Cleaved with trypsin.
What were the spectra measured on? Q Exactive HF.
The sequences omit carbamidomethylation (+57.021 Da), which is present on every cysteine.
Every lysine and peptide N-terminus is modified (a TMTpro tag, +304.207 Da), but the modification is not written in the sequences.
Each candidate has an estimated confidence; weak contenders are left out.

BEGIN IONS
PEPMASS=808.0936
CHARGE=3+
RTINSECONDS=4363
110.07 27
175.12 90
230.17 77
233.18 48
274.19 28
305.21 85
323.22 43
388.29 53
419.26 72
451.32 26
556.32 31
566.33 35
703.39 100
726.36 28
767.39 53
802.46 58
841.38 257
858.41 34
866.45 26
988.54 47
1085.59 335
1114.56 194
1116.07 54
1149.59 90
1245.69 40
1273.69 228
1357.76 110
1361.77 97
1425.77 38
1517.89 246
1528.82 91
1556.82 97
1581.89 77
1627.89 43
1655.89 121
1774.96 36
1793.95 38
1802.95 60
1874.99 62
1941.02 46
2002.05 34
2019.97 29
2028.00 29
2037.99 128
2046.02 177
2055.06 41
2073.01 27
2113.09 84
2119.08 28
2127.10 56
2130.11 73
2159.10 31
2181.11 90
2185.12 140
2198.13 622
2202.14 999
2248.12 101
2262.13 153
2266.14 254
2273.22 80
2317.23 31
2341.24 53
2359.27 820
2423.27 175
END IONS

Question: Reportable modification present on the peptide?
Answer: Yes. Modification list: oxidation on M12.

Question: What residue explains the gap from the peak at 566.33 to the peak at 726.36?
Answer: The spacing comes out at 160.03. That corresponds to cysteine (C) with carbamidomethylation, residue mass 160.03.

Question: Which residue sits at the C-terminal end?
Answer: Arginine, written R.

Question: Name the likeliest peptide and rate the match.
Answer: NFCDKPWVFAQM(ox)VR, near certain, 99%

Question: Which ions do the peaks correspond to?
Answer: 175.12 y(1) | 274.19 y(2) | 305.21 tag ion | 419.26 b(1) | 556.32 y(5)-CH4SO | 566.33 b(2) | 703.39 y(6)-CH4SO | 726.36 b(3) | 767.39 y(6) | 802.46 y(7)-CH4SO | 841.38 b(4) | 866.45 y(7) | 988.54 y(8)-CH4SO | 1085.59 y(9)-CH4SO | 1116.07 b(13)-NH3 2+ | 1149.59 y(9) | 1245.69 a(5) | 1273.69 b(5) | 1517.89 y(10)-CH4SO | 1528.82 a(7) | 1556.82 b(7) | 1581.89 y(10) | 1627.89 a(8) | 1655.89 b(8) | 1774.96 a(9) | 1802.95 b(9) | 2002.05 b(11)

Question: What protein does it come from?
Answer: Synapsin-1 (Syn1, P09951), residues 221 to 234.

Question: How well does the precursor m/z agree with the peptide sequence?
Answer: Taking 808.0934 as the calculated m/z, the error equals +0.3 ppm.